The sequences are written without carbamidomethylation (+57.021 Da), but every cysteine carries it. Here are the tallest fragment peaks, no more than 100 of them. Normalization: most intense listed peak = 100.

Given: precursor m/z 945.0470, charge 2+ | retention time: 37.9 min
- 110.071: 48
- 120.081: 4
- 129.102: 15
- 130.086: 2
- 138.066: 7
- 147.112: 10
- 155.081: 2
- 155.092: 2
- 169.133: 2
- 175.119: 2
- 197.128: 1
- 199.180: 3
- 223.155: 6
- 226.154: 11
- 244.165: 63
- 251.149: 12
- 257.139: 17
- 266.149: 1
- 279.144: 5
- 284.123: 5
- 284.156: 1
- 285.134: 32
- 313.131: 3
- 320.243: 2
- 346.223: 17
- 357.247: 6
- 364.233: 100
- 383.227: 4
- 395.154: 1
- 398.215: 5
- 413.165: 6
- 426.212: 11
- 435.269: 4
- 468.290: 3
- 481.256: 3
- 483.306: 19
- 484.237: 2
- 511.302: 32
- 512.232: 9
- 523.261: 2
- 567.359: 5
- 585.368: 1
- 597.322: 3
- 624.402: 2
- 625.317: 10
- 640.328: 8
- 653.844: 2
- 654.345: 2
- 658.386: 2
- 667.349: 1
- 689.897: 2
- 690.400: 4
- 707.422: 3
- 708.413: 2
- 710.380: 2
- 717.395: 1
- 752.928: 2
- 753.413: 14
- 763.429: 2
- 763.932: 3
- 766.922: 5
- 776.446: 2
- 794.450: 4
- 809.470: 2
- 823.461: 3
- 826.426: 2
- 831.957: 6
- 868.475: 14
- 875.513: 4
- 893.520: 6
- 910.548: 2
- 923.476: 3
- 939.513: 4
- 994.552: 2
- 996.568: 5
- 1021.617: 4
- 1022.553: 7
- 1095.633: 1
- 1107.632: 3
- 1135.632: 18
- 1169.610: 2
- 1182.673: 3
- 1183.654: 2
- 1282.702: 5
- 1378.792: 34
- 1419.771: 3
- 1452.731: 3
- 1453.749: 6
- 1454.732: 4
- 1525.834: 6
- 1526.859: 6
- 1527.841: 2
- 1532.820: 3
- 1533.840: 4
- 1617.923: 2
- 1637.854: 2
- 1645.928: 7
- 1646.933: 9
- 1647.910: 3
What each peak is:
147.112  y1 +K
244.165  y2 +P
357.247  y3 +I
585.368  y5 +EV
868.475  y8 +PGE
996.568  y9 +K
1095.633  y10 +V
1182.673  y11 +S
1378.792  y13 +PV
689.897  y13++
1525.834  y14 +F
763.429  y14++
831.957  y15++ +H
364.233  b3 +LIH
511.302  b4 +F
707.422  b6 +PV
794.450  b7 +S
893.520  b8 +V
1021.617  b9 +K
717.395  b13++
1532.820  b14 +V
766.922  b14++
1645.928  b15 +I
823.461  b15++
129.102  y1-H2O
130.086  y1-NH3
226.154  y2-H2O
753.413  y7-H2O
346.223  b3-H2O
776.446  b7-H2O
875.513  b8-H2O
199.180  a2
483.306  a4
1617.923  a15
155.081  internal PG
169.133  internal PV-CO
197.128  internal PV
223.155  internal IH-CO
251.149  internal IH
257.139  internal HF-CO
284.123  internal PGE
285.134  internal HF
383.227  internal PVSV
398.215  internal IHF
413.165  internal PGEE
481.256  internal HFPV
512.232  internal PGEEV
625.317  internal PGEEVI
110.071  immonium H
120.081  immonium F
690.400  y13++ isotope
763.932  y14++ isotope
1646.933  b15 isotope
Peptide matches: {"LIHFPVSVKPGEEVIPK": "99%"}
PTMs: none
Molecular formula: C90H145N21O23
Theoretical neutral mass: 1888.0822 Da
Bonds covered: 12 of 16
Neutral mass: 1888.079 Da

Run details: The sample originates from Homo sapiens. Sample details: run type: fraction series; strain: HCCLM3; material: cells; health: hepatocellular carcinoma; method: Q Exactive, data-dependent LC-MS/MS. Fragment ions were generated by HCD.